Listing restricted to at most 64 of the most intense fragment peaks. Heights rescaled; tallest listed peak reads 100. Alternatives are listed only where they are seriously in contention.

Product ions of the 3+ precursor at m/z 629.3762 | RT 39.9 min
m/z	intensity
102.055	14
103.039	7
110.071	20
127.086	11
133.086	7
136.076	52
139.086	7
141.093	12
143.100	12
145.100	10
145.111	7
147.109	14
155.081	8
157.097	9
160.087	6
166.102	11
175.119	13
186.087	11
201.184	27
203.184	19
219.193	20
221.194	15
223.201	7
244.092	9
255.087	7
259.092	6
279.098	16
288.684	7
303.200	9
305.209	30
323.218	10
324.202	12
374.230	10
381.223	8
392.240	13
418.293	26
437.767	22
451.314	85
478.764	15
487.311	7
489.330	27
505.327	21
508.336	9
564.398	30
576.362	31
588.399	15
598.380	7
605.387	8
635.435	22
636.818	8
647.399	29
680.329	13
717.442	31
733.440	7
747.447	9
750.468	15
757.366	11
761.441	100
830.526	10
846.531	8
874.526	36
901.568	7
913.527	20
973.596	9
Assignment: [iTRAQ8plex]-SLAANIVYDALK[iTRAQ8plex] [0.99]
Modified residues: an iTRAQ 8-plex tag on the N-terminus and an iTRAQ 8-plex tag on K12
Monoisotopic mass: 1885.1134 Da
Precursor error: -3.5 ppm
Share of listed intensity explained: 50%
Bond coverage: 11 of 11
Organism: Microcystis aeruginosa
Observed mass: 1885.107 Da
Marked peaks: 451.314 y1; 564.398 y2; 635.435 y3; 750.468 y4; 913.527 y5; 392.240 b1; 505.327 b2; 576.362 b3; 647.399 b4; 761.441 b5; 874.526 b6; 973.596 b7; 733.440 y4-NH3; 487.311 b2-H2O; 846.531 a6; 186.087 AN internal; 279.098 YD internal; 136.076 immonium Y; 305.209 cleaved tag

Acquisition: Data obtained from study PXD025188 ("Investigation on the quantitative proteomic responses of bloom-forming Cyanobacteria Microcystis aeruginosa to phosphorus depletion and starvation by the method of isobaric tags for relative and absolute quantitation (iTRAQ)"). Source species: Microcystis aeruginosa. The study asks how phosphorus limitation changes the proteome of the bloom-forming cyanobacterium Microcystis aeruginosa FACHB-905 and its microcystin production. Cultures were grown for 7 days at 5.4, 0.054 or 0 mg/L phosphorus, and biological replicates were combined in one 8-plex iTRAQ experiment. The runs are the 15 SCX fractions of that single labelled mixture. Cells ground in liquid nitrogen, TCA/acetone precipitation, SDT lysis, FASP trypsin digestion, 8-plex iTRAQ labelling, pooled, SCX fractionation into 15 fractions, C18 nanoLC-MS/MS (60 min) on Q Exactive, positive mode, top-10 HCD. Experimental condition: strain: FACHB-905; material: cells; medium: BG-11 with varied phosphorus; time: 7 days; mixed conditions: phosphorus 5.4 mg/L (2 replicates), 0.054 mg/L (3 replicates), 0 mg/L (3 replicates); fraction: SCX fraction 10. Digestion: trypsin. Fragmentation by HCD; spectra measured on Q Exactive HF.